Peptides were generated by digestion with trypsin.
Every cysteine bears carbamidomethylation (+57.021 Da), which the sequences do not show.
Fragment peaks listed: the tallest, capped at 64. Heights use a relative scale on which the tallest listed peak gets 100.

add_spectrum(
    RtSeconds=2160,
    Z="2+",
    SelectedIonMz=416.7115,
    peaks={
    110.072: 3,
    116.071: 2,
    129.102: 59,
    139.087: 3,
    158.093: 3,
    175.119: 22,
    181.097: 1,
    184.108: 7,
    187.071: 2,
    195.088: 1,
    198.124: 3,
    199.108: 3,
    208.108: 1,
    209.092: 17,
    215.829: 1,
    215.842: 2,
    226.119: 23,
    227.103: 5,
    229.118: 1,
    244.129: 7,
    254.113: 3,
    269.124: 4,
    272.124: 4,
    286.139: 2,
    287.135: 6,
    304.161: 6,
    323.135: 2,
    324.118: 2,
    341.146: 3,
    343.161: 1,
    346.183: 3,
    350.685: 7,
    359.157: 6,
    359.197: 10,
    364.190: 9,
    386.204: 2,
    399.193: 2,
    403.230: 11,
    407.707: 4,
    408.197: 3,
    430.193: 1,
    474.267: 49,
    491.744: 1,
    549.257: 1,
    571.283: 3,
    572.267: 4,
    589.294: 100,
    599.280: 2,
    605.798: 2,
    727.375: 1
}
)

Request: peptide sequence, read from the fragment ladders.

Since the precursor at m/z 416.7115 has charge 2+, its neutral mass is 831.408 Da.

Here is the y series, read from the C-terminus and starting from water plus a proton (19.018):
y1 175.119: +156.101 = R
y2 304.161: +129.042 = E
y3 403.230: +99.069 = V
y4 474.267: +71.037 = A
y5 589.294: +115.027 = D
Delta mass, final y ion to intact peptide (MH+): 243.12 = a gap that could be D + K, or R + S

In the b series, reading runs from the N-terminus and begins at a proton (1.007):
b2 244.129: +243.122 = a gap that could be D + K, or R + S
b3 359.157: +115.028 = D
b4 430.193: +71.036 = A
Difference between MH+ less water and the last b ion: 384.21 = residues left unassigned

These steps get as far as (243.122 Da)DAVER, leaving the gaps open.

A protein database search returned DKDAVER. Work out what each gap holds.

DK accounts for the 243.122 gap (calc. 243.122).
Its calculated mass is 831.409 Da, and the precursor gives 831.408.

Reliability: 99%
Ions assigned:
y1 175.119
y2 304.161
y3 403.230
y4 474.267
y5 589.294
y6²⁺ 359.197
b2 244.129
b3 359.157
b4 430.193
y1-NH3 158.093
y2-NH3 287.135
y3-NH3 386.204
y5-H2O 571.283
y5-NH3 572.267
y6-NH3²⁺ 350.685
b2-H2O 226.119
b2-NH3 227.103
b3-H2O 341.146
parent-H2O²⁺ 407.707
parent-NH3²⁺ 408.197
DA internal 187.071
VE internal 229.118
DAV internal 286.139